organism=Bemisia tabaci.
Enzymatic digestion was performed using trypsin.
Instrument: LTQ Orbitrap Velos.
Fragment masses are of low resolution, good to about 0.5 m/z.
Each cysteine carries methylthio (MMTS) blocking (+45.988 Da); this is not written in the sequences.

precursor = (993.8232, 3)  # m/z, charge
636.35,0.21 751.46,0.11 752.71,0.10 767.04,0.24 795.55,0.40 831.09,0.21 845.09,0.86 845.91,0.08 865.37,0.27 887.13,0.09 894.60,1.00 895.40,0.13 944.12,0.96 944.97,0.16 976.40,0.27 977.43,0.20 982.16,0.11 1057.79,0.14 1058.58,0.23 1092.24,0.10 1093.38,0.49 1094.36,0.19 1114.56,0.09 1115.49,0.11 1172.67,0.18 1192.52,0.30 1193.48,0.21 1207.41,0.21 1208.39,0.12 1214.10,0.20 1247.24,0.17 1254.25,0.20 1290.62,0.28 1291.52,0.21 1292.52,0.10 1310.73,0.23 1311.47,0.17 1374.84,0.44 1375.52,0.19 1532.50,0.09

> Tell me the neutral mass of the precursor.
Neutral mass: 2978.448 Da; formula: (m/z − 1.00728) × 3.

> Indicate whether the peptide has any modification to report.
No.

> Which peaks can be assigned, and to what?
636.35 y(5), 865.37 y(7), 1093.38 y(9), 1192.52 y(10), 887.13 y(16) 2+, 1207.41 b(10), 1532.50 b(13), 767.04 b(13) 2+, 795.55 b(14) 2+, 845.09 b(15) 2+, 894.60 b(16) 2+, 944.12 b(17) 2+, 1057.79 b(19) 2+, 1115.49 b(20) 2+, 1172.67 b(21) 2+, 1254.25 b(22) 2+, 1310.73 b(23) 2+, 1374.84 b(24) 2+, 976.40 y(8)-H2O, 977.43 y(8)-H2O 13C, 1094.36 y(9) 13C, 1193.48 y(10) 13C, 1208.39 b(10) 13C

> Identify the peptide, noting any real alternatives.
DFIDHLDHVDPIDGVVVVENDYLQGR
Match probability: 99%

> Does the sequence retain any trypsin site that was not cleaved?
Missed sites: 0.

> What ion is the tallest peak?
Peak m/z 894.60 -> b(16) 2+: the first 16 residues (DFIDHLDHVDPIDGVV), charge 2+.

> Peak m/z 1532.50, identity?
The annotation at m/z 1532.50 is b(13), which stands for the first 13 residues (DFIDHLDHVDPID), charge 1+.